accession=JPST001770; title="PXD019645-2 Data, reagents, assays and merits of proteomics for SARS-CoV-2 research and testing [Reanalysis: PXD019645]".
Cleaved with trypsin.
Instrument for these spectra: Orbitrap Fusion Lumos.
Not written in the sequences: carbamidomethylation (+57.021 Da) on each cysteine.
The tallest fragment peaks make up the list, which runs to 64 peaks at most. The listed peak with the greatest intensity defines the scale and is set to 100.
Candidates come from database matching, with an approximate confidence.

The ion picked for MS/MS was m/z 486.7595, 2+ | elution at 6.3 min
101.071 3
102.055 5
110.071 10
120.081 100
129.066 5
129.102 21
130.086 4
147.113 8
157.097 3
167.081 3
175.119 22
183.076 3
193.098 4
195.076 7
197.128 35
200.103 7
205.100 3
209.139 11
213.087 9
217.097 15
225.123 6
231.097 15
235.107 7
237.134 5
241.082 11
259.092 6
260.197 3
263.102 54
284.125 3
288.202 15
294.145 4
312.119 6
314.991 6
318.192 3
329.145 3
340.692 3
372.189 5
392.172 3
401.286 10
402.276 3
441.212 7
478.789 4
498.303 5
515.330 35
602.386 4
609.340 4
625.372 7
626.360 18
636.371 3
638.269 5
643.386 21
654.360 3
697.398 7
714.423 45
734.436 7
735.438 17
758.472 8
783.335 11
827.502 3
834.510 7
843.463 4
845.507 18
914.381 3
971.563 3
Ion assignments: y1 +R 175.119, y2 +I 288.202, y3 +L 401.286, y4 +N 515.330, y5 +Q 643.386, y6 +A 714.423, y7 +E 843.463, b2 +EE 259.092, y4-NH3 498.303, y5-NH3 626.360, y6-NH3 697.398, b2-H2O 241.082, b3-H2O 312.119, a1 102.055, a2 231.097, internal EAQ 329.145, Q immonium 101.071
First choice: EEAQNLIR (confidence 99%)
Chemical formula: C40H69N13O15 | Intensity explained: 33% | Bond coverage: 7 of 7 | Order not fixed by the main ion series: none